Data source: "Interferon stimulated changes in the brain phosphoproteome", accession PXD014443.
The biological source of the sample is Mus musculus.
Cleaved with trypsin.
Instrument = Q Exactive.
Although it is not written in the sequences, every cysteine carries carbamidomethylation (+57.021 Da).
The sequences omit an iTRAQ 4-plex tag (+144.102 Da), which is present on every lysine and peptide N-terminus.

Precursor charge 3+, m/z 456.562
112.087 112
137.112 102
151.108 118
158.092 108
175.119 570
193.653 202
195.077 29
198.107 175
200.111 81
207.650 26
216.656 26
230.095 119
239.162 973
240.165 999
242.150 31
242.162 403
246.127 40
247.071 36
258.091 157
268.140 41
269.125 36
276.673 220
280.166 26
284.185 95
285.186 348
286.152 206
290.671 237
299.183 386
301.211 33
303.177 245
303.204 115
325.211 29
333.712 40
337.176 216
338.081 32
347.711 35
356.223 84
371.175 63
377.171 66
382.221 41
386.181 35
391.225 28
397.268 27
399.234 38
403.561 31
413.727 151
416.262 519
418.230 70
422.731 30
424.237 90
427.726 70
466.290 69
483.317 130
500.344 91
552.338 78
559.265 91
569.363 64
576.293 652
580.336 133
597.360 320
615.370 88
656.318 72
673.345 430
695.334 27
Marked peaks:
ion	m/z
y(1) +R	175.12
y(2) +Q	303.18
y(3) +I	416.26
y(4) +C	576.29
y(5) +P	673.35
y(5)^2	337.18
b(1) +R	301.21
b(1)^2	151.11
b(2)^2 +L	207.65
b(4) +S(+79.97)N	695.33
y(1)-NH3	158.09
y(2)-NH3	286.15
y(3)-NH3	399.23
y(4)-NH3	559.27
y(5)-NH3	656.32
b(2)-NH3	397.27
b(3)-H3PO4	483.32
b(3)-H3PO4^2	242.16
b(4)-H3PO4	597.36
b(4)-H3PO4^2	299.18
b(5)-H3PO4^2	347.71
b(6)-H3PO4^2	427.73
internal-PC-CO	230.10
internal-IQ	242.15
internal-PC	258.09
internal-PCI	371.18
immonium R-NH3	112.09
Top hit: RLS(+79.97)NPCIQR
Probability: 0.99
Mods: phosphorylation on S3
Explained intensity: 51%
Bond coverage: 7 of 8
Protein: Pleckstrin homology domain-containing family A member 1 (Plekha1, Q8BUL6)
Residues: 306-314